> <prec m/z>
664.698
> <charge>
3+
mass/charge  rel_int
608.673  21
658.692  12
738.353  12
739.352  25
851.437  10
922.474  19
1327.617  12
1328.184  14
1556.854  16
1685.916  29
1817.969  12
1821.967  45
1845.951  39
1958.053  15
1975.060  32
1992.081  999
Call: GLHQLGLTHLAIHYYQK
Chance of being right: 90%
Chemical formula: C93H142N26O23
Monoisotopic mass: 1991.0741 Da
Explained intensity: 85%
Backbone bonds with an ion: 5 of 16
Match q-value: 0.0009
Taxon: Mus musculus
Residues whose order the peaks leave open: G1-L2, H3-Q4, L5-L10, H13-K17
Fragment ions:
738.353 y5
851.437 y6 +I
922.474 y7 +A
1556.854 y13
1821.967 y15 +HQ
658.692 precursor-H2O+++
1992.081 precursor

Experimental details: The sample originates from Mus musculus. Conditions of this sample: material: kidney. Protein cleavage by trypsin. The experiment used timsTOF Pro as its mass spectrometer. The peak lists were processed by MaxQuant, which moves fragments of known charge to their 1+ m/z.